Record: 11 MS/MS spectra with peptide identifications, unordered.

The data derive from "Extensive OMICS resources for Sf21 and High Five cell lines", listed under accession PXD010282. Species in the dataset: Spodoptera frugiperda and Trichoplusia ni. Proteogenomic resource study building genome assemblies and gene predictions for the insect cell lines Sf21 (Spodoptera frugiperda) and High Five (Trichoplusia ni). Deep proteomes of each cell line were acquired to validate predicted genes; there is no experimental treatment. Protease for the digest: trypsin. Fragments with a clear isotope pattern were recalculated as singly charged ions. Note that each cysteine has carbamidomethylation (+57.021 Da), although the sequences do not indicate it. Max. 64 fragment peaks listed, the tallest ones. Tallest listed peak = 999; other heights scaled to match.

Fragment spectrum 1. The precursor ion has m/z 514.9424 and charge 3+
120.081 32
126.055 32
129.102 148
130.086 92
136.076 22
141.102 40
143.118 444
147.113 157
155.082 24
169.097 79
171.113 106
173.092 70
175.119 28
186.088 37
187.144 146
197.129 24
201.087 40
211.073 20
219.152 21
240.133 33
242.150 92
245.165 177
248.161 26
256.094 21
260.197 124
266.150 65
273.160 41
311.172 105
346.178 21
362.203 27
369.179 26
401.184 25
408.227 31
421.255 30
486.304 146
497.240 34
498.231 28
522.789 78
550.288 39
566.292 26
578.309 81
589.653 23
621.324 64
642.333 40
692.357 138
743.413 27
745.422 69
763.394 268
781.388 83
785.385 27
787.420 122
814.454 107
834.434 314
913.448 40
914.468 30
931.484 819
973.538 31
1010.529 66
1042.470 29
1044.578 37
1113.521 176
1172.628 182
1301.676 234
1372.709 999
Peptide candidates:
#1 GLAEQALDRAEELK | very strong
Matched peaks:
1372.709  y12+
143.118  a2+
1301.676  y11+
1172.628  y10+
147.113  y1+
129.102  y1-H2O+
260.197  y2+
171.113  b2+
242.150  b3+
130.086  y1-NH3+
578.309  y10-NH3++
522.789  y9++
173.092  int(AE-CO)
745.422  y6+
642.333  y11-H2O++
201.087  int(AE)
1044.578  y9+
973.538  y8+

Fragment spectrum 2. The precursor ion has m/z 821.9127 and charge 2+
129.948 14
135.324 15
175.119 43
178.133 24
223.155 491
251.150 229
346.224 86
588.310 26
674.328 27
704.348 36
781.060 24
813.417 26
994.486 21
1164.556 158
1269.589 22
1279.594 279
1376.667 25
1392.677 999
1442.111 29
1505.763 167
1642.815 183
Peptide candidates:
#1 HILDGNYLEQGVER | strong
Matched peaks:
1392.677  y12+
223.155  a2+
1279.594  y11+
251.150  b2+
1642.815  precursor+
1505.763  y13+
1164.556  y10+
346.224  b3-H2O+
175.119  y1+
588.310  y5+
813.417  y7-NH3+

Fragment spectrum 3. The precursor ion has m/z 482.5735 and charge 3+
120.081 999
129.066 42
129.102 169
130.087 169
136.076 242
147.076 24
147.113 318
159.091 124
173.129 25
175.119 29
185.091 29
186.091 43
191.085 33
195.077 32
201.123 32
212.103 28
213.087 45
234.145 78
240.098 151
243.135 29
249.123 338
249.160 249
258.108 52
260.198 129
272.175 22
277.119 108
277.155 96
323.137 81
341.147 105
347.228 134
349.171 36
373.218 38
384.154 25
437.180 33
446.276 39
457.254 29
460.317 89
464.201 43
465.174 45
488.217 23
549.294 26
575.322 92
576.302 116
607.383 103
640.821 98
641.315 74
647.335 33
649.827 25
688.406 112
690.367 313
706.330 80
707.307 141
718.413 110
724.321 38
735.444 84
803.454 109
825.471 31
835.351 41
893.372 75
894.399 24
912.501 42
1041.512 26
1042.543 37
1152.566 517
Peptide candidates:
#1 FEQESHIEWIK | very strong
Matched peaks:
120.081  immonium F
1152.566  y9-NH3+
249.123  a2+
147.113  y1+
129.102  y1-H2O+
130.087  y1-NH3+
240.098  int(EQ-H2O)
260.198  y2+
159.091  immonium W
576.302  y9-H2O++
688.406  y5+
277.119  b2+
640.821  y10-H2O++
575.322  y4+
641.315  y10-NH3++
258.108  int(EQ)
912.501  y7+
446.276  y3+
825.471  y6+
243.135  int(IE)
649.827  y10++

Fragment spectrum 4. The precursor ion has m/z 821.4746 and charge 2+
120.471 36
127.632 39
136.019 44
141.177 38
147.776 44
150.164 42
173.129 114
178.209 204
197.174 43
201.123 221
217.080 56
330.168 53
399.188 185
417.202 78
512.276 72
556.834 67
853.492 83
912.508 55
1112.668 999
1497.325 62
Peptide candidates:
#1 TVESIPLSSNAGLIIK | strong
Matched peaks:
1112.668  y11+
201.123  b2+
399.188  b4-H2O+
173.129  a2+
417.202  b4+
512.276  b5-H2O+
556.834  y11++
330.168  b3+

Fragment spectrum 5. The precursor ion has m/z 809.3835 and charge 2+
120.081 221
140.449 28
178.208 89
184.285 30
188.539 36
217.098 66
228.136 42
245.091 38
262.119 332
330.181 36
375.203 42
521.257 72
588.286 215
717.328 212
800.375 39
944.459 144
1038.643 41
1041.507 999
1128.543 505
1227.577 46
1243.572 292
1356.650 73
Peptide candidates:
#1 FNLDSPNLEGNQGGR | very strong
Matched peaks:
1041.507  y10+
1128.543  y11+
262.119  b2+
1243.572  y12+
120.081  immonium F
588.286  y6+
717.328  y7+
944.459  y9+
1356.650  y13+
521.257  y10++
375.203  b3+
228.136  int(NL)
800.375  precursor-H2O++
245.091  b2-NH3+

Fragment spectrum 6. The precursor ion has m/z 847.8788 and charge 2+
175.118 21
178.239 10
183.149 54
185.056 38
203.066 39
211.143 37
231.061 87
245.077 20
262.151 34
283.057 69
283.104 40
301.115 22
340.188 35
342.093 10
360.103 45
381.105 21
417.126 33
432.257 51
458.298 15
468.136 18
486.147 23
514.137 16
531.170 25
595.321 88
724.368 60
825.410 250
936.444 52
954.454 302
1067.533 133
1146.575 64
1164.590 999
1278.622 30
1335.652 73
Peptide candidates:
#1 DDEGNPLETEYGLSR | very strong
Matched peaks:
1164.590  y10+
954.454  y8+
825.410  y7+
1067.533  y9+
595.321  y5+
231.061  b2+
1335.652  y12+
1146.575  y10-H2O+
724.368  y6+
183.149  int(PL-CO)
936.444  y8-H2O+
432.257  y4+
360.103  b3+
283.104  int(EGN-H2O)
203.066  a2+
211.143  int(PL)
340.188  int(PLE)
262.151  y2+
417.126  b4+
1278.622  y11+
531.170  b5+
301.115  int(EGN)
175.118  y1+
245.077  int(DE)
514.137  b5-NH3+
342.093  b3-H2O+

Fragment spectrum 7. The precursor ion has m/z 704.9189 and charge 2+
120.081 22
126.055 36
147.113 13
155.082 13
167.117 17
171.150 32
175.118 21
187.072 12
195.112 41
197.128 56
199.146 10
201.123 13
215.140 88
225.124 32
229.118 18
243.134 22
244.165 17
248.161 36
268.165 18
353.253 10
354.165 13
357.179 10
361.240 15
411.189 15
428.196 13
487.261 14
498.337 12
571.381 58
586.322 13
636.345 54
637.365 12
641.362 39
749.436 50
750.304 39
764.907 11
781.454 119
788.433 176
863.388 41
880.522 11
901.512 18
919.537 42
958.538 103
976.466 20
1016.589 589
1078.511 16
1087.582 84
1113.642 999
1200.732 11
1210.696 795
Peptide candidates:
#1 VVPPPGLLYVAQR | very strong
Matched peaks:
1113.642  y10+
1210.696  y11+
1016.589  y9+
197.128  int(VP)
636.345  y5+
749.436  y6+
919.537  y8+
195.112  int(PP)
641.362  int(PPGLLY)
171.150  a2+
175.118  y1+
268.165  int(PGL)
167.117  int(PP-CO)
155.082  int(PG)
199.146  b2+

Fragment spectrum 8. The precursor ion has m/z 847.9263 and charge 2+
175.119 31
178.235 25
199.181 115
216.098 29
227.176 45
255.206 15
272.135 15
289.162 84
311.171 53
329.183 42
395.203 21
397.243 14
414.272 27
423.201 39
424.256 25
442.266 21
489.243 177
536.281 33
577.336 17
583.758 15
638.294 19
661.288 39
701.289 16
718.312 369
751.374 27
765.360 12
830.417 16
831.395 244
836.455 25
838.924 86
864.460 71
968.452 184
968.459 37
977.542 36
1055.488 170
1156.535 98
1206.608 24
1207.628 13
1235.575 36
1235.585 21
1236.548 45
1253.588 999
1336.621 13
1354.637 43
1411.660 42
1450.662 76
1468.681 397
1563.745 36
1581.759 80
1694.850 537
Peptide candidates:
#1 LLGGTPTSHIGGDAENR | very strong
Matched peaks:
1253.588  y12+
1694.850  precursor+
1468.681  y15+
718.312  y7+
831.395  y8+
968.452  y9+
489.243  y4+
1055.488  y10+
199.181  a2+
1156.535  y11+
838.924  precursor-H2O++
289.162  y2+
1581.759  y16+
1450.662  y15-H2O+
864.460  b9+
227.176  b2+
1354.637  y13+
1411.660  y14+
329.183  int(LGGT)
661.288  y6+
423.201  int(PTSH)
977.542  b10+
1235.575  y12-H2O+
1563.745  y16-H2O+
536.281  int(PTSHI)
175.119  y1+
216.098  int(GGT)
414.272  a5+
424.256  b5-H2O+
1206.608  b13+
395.203  int(SHIG)
442.266  b5+
701.289  y7-NH3+
272.135  y2-NH3+
1336.621  y13-H2O+

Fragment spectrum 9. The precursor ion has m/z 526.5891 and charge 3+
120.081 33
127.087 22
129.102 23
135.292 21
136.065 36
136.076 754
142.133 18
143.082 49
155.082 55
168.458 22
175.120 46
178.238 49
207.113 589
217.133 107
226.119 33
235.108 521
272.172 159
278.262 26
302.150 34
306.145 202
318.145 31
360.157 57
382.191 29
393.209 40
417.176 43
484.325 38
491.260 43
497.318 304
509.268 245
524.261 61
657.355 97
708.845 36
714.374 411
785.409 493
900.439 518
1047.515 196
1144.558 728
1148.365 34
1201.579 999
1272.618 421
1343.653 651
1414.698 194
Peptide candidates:
#1 YAAAGPFDAGCPKPR | very strong
Matched peaks:
1201.579  y11+
136.076  immonium Y
1144.558  y10+
1343.653  y13+
207.113  a2+
235.108  b2+
900.439  y8+
785.409  y7+
1272.618  y12+
714.374  y6+
497.318  y4+
306.145  b3+
1047.515  y9+
1414.698  y14+
272.172  y2+
657.355  y5+
524.261  y9++
360.157  int(PFD)
155.082  int(GP)
143.082  int(AA)
175.120  y1+
417.176  int(GPFD)
393.209  y7++
302.150  int(GPF)
226.119  int(AGP)
120.081  immonium F
127.087  int(GP-CO)

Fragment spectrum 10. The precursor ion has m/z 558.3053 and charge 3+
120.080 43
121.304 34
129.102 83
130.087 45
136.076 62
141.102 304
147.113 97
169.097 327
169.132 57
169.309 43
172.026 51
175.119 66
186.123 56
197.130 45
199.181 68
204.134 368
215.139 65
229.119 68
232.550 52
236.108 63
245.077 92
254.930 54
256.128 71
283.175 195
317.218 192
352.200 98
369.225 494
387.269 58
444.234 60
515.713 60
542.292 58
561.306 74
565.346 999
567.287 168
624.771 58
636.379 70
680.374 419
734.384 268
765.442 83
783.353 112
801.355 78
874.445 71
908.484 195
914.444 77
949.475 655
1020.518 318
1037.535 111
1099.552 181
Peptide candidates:
#1 HLGTTGILDEAPVPPR | strong
Matched peaks:
565.346  y5+
369.225  y3+
680.374  b7+
283.175  y5++
908.484  b9+
567.287  b6+
1037.535  b10+
352.200  y3-NH3+
636.379  y6+
175.119  y1+

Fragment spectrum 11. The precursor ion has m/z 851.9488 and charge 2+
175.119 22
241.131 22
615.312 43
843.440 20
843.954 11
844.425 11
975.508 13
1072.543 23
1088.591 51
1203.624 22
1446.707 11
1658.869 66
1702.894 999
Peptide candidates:
#1 TRLEDLNMVLNQTR | strong
Matched peaks:
1702.894  precursor+
1088.591  y9+
615.312  b5+
1072.543  b9+
241.131  b2-NH3+
175.119  y1+
1203.624  y10+
843.440  precursor-NH3++
975.508  y8+